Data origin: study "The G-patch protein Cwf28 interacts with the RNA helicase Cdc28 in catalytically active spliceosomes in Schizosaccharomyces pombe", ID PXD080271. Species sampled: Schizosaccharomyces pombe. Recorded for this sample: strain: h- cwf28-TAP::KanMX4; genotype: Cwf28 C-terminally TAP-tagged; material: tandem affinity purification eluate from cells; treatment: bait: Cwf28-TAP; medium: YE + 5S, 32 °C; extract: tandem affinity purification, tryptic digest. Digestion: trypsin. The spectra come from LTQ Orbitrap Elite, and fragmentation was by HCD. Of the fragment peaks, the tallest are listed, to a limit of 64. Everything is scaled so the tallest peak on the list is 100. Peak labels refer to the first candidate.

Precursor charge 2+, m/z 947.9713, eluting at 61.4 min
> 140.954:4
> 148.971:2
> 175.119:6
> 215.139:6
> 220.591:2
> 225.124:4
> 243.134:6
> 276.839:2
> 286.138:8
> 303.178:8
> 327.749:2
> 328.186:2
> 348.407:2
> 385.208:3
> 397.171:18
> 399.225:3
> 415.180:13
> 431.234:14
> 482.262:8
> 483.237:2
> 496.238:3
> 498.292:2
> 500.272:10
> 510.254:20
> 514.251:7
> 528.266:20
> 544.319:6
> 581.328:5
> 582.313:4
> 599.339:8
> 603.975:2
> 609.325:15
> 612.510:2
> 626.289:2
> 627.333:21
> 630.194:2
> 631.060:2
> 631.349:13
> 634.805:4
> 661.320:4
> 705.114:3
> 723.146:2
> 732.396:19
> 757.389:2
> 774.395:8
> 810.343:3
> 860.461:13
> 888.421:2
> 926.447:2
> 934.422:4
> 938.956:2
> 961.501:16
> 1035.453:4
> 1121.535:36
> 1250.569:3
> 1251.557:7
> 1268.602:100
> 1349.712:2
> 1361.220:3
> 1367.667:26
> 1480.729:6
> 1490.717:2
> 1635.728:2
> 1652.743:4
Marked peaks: y1 175.119, a2 215.139, b2-H2O 225.124, b2 243.134, int. LGD 286.138, y2 303.178, int. DLV 328.186, int. GDLV 385.208, b4-H2O 397.171, int. LGDL 399.225, b4 415.180, y3 431.234, a5 500.272, b5-H2O 510.254, b5 528.266, y4 544.319, a6 599.339, b6-H2O 609.325, y10-NH3^2 626.289, b6 627.333, y5 631.349, y10^2 634.805, y6 732.396, b7 774.395, y7 860.461, b8 934.422, prec-H2O^2 938.956, y8 961.501, y9 1121.535, y10 1268.602, y11 1367.667
Top candidate: ELGDLVFC[Carbamidomethyl]TQTSLQQR 0.99
PTMs: carbamidomethylation on C8
Error: +1.4 ppm
Cleavages seen: 13 of 15
Taxon: Schizosaccharomyces pombe
Measured neutral mass: 1893.928 Da
Stretches of unproven order: E1-L2, G3-D4